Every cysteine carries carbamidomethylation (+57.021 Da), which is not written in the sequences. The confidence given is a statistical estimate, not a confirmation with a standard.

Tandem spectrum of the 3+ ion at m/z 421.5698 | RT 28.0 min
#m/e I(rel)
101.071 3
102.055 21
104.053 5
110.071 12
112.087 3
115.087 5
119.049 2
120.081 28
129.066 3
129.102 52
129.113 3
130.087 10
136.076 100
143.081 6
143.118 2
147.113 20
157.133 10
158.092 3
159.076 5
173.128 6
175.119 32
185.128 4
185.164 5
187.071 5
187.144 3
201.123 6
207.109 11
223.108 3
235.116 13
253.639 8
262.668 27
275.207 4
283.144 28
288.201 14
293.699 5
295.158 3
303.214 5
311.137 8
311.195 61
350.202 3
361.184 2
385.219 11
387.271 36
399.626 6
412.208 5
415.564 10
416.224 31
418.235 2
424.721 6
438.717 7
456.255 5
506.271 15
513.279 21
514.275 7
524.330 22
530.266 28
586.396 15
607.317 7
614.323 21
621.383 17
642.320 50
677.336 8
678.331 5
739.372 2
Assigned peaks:
imm. E 102.06
imm. H 110.07
imm. R-NH3 112.09
a1 129.11
y1-NH3 158.09
y1 175.12
y4(2+) 262.67
y2 288.20
y5(2+) 311.20
b7-H2O(2+) 361.18
b3 385.22
y3 387.27
precursor-H2O(3+) 415.56
b8(2+) 438.72
b4 456.26
b5 513.28
y4 524.33
a6 614.32
y5 621.38
b6 642.32
b7 739.37
Match: RLDAGEPHVIR
How sure: confident, 99%
Molecular formula: C54H91N19O16
Matched intensity: 43%
Bonds covered: 8 of 10
Neutral mass: 1261.688 Da
Residues whose order the peaks leave open: R1-D3

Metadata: The digesting enzyme was trypsin.